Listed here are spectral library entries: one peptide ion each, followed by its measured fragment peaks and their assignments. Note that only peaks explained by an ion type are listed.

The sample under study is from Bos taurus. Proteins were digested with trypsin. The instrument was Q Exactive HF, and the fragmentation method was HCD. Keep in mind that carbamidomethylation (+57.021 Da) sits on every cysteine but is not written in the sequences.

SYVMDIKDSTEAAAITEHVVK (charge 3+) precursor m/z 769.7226
147.112/12 "y1"
215.139/7 "internal IT"
223.108/100 "a2"
246.182/7 "y2"
251.102/84 "b2"
345.250/6 "y3"
346.142/9 "internal VMD"
350.171/38 "b3"
368.155/5 "internal TEH"
413.244/5 "y7^2"
467.225/9 "internal TEHV"
482.309/15 "y4"
596.240/10 "b5"
611.352/13 "y5"
709.326/8 "b6"
712.399/51 "y6"
825.482/35 "y7"
856.458/5 "y16^2"
896.519/41 "y8"
967.557/21 "y9"
979.495/9 "y18^2"
1038.597/12 "y10"
Probability correct: 99%